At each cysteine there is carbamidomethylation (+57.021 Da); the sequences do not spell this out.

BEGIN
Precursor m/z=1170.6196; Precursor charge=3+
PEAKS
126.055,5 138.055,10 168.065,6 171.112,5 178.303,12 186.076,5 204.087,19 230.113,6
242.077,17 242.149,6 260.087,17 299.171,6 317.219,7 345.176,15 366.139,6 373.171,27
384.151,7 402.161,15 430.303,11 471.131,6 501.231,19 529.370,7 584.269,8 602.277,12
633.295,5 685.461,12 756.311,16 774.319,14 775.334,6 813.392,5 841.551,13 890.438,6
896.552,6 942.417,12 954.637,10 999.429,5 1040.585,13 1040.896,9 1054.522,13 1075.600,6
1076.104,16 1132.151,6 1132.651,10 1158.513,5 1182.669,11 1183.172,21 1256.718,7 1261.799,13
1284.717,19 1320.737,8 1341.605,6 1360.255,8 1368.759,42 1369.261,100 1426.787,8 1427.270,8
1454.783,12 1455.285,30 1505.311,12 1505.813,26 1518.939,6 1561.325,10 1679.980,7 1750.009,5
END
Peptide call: DSGLQTGDPAGFTLADTLACGTVGHIIGVGVVLGLK (99%)
Mods: only the fixed ones
Molecular formula: C154H253N41O50S
Calculated monoisotopic mass: 3508.8236 Da
Source protein: Photosystem I reaction center subunit psaK, chloroplastic (PSAK, Q9SUI5)
Location: 90-125
Order taken from the database: D1-G3, G7-D8, P9-A10, A15-L18, A19-C20, G21-V23, G24-I26, G28-V29, G30-V31, G34-K36
Marked peaks:
* 171.112 = int(GL)
* 230.113 = int(QT)
* 242.077 = b3-18
* 242.149 = int(LQ)
* 260.087 = b3
* 299.171 = int(GLQ)
* 317.219 = y3
* 345.176 = a4
* 373.171 = b4
* 402.161 = int(QTGD)
* 430.303 = y4
* 501.231 = b5
* 529.370 = y5
* 584.269 = b6-18
* 602.277 = b6
* 685.461 = y7
* 756.311 = b8-18
* 774.319 = b8
* 775.334 = b8 isotope
* 841.551 = y9
* 942.417 = b10
* 954.637 = y10
* 999.429 = b11
* 1075.600 = y22^2+
* 1076.104 = y22^2+ isotope
* 1132.151 = y23^2+
* 1132.651 = y23^2+ isotope
* 1182.669 = y24^2+
* 1183.172 = y24^2+ isotope
* 1261.799 = y13
* 1284.717 = y26^2+
* 1360.255 = y28-17^2+
* 1368.759 = y28^2+
* 1369.261 = y28^2+ isotope
* 1454.783 = y30^2+
* 1455.285 = y30^2+ isotope
* 1505.311 = y31^2+
* 1505.813 = y31^2+ isotope
* 1518.939 = y16
* 1750.009 = y18

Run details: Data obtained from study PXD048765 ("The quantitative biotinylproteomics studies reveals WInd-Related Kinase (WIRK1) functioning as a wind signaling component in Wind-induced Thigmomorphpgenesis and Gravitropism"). The sample was taken from Arabidopsis thaliana. MS/MS acquired on Orbitrap Fusion Lumos.